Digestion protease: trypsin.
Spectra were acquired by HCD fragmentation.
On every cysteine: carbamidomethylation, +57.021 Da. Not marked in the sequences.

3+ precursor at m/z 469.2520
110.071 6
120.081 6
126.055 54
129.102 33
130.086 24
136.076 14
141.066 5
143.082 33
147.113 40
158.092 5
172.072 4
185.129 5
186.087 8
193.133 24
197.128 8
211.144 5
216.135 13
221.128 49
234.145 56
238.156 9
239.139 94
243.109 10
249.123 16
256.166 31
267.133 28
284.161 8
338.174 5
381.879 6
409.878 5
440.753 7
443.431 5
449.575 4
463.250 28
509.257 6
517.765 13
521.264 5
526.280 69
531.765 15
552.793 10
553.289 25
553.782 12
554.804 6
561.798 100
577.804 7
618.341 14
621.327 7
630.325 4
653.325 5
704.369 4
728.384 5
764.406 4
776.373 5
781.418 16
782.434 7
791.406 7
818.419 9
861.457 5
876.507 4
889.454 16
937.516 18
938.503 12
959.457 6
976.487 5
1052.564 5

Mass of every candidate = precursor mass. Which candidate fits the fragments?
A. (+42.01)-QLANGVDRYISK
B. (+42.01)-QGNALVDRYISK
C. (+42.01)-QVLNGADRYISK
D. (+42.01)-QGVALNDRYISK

A = (+42.01)-QLANGVDRYISK.

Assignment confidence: 0.99
Ion assignments: y1-18 at 129.10, y1-17 at 130.09, immonium Y at 136.08, a1 at 143.08, y1 at 147.11, AN-28 internal at 158.09, NG internal at 172.07, LA internal at 185.13, AN internal at 186.09, y2-18 at 216.14, y2 at 234.15, ANG internal at 243.11, a2 at 256.17, b2-17 at 267.13, b2 at 284.16, b3-17 at 338.17, y7^2 at 440.75, precursor-18^3 at 463.25, y9-17^2 at 517.77, b9-18^2 at 521.26, y9^2 at 526.28, y10-18^2 at 552.79, y10-17^2 at 553.29, y10^2 at 561.80, b10-18^2 at 577.80, y11^2 at 618.34, b11^2 at 630.33, y6 at 781.42, y8 at 937.52